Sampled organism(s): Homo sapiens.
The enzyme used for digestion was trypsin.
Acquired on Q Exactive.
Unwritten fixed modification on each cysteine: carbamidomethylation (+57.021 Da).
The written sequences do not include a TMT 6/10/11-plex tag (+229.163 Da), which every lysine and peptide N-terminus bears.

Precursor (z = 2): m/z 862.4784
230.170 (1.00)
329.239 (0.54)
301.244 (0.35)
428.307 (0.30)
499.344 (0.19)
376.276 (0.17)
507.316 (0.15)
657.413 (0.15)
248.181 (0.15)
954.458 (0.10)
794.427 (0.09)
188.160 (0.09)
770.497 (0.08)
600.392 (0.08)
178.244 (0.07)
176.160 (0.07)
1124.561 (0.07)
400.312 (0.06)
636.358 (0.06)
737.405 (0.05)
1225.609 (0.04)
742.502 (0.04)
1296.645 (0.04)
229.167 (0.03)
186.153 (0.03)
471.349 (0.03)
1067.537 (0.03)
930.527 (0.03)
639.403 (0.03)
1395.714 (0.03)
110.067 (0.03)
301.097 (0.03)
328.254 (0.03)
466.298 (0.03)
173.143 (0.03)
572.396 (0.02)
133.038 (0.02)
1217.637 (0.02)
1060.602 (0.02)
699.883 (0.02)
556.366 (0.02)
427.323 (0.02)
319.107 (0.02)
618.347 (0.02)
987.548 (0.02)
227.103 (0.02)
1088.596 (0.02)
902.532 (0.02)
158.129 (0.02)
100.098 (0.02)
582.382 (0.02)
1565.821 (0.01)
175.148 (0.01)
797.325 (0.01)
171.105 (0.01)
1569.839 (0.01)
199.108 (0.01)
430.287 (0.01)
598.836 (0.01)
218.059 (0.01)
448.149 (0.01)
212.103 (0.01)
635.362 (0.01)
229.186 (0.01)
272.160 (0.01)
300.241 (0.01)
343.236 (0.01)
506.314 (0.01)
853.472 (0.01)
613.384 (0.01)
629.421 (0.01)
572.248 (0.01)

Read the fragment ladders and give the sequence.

Charge 2+ and m/z 862.4784 put the neutral mass of the precursor at 1722.942 Da.

y ladder (C-terminus first), start = water + proton (19.018):
y1 376.276: +357.258 = K(+229.16)
y2 507.316: +131.040 = M
y3 636.358: +129.042 = E
y4 737.405: +101.047 = T
y5 794.427: +57.022 = G
y6 954.458: +160.031 = C(+57.02)
y7 1067.537: +113.079 = L/I
y8 1124.561: +57.024 = G
y9 1225.609: +101.048 = T
y10 1296.645: +71.036 = A
y11 1395.714: +99.069 = V
Last y ion to MH+: 328.24 = V with the terminal +229.16

b series from the N-terminal end, starting value H+ (1.007):
b1 329.239: +328.232 = V with the terminal +229.16
b2 428.307: +99.068 = V
b3 499.344: +71.037 = A
b4 600.392: +101.048 = T
b5 657.413: +57.021 = G
b6 770.497: +113.084 = L/I
b7 930.527: +160.030 = C(+57.02)
b8 987.548: +57.021 = G
b9 1088.596: +101.048 = T
b10 1217.637: +129.041 = E
How far from the last b ion to MH+ minus water? 488.30 = maybe K(+229.16) + M; order not shown

matched_peptide = VVATGLCGTEMK; calculated_mass = 1722.941 Da. Note that the steps do not separate L from I.

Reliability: 0.99
Annotation: 218.059 = int CG, 230.170 = whole tag, 272.160 = int VAT, 301.097 = int CGT-H2O, 301.244 = a1+, 319.107 = int CGT, 329.239 = b1+, 376.276 = y1+, 400.312 = a2+, 428.307 = b2+, 448.149 = int CGTE, 471.349 = a3+, 499.344 = b3+, 507.316 = y2+, 572.396 = a4+, 582.382 = b4-H2O+, 600.392 = b4+, 618.347 = y3-H2O+, 629.421 = a5+, 636.358 = y3+, 639.403 = b5-H2O+, 657.413 = b5+, 737.405 = y4+, 742.502 = a6+, 770.497 = b6+, 794.427 = y5+, 853.472 = parent-H2O++, 902.532 = a7+, 930.527 = b7+, 954.458 = y6+, 987.548 = b8+, 1060.602 = a9+, 1067.537 = y7+, 1088.596 = b9+, 1124.561 = y8+, 1217.637 = b10+, 1225.609 = y9+, 1296.645 = y10+, 1395.714 = y11+